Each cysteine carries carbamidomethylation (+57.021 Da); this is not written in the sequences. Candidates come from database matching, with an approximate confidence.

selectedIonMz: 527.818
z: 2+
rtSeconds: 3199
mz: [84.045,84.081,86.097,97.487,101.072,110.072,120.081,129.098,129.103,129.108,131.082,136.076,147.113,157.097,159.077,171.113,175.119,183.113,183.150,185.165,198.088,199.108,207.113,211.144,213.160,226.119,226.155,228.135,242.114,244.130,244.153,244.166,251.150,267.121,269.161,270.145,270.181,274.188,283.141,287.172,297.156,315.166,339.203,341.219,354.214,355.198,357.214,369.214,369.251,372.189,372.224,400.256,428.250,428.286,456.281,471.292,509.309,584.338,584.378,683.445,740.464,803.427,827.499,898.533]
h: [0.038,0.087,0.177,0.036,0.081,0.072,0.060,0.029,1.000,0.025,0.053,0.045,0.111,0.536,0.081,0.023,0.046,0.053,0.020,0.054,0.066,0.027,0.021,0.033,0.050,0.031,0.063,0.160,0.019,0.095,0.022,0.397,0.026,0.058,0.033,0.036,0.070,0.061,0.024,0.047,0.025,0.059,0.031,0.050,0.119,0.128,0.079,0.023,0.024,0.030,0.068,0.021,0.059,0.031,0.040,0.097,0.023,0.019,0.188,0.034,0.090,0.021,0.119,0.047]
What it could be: {"GVASGVLVQPK": "99%"}
Modifications: none
Molecular formula: C47H83N13O14
Theoretical neutral mass: 1053.6182 Da
Intensity explained: 80%
Bond coverage: 9 of 10
Peaks accounted for:
84.045: Q-NH3 immonium
84.081: K-NH3 immonium
86.097: L/I immonium
101.072: Q immonium
129.103: a2
131.082: int AS-CO
147.113: y1
157.097: b2
159.077: int AS
171.113: int VA
185.165: int VL-CO
213.160: int VL
226.119: int QP
226.155: y2-H2O
228.135: b3
244.130: int SGV
244.166: y2
270.181: int GVL
287.172: a4
297.156: b4-H2O
315.166: b4
341.219: int LVQ
354.214: y3-H2O
355.198: y3-NH3
357.214: int SGVL
369.251: int GVLV
372.189: b5
372.224: y3
471.292: y4
584.338: b7
584.378: y5
683.445: y6
740.464: y7
827.499: y8
898.533: y9

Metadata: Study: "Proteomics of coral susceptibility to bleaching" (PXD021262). Recorded for this sample: organism: Montipora capitata; material: coral tissue and skeletal matrix. Peptides were generated by digestion with trypsin. Instrument and fragmentation method: Q Exactive, HCD.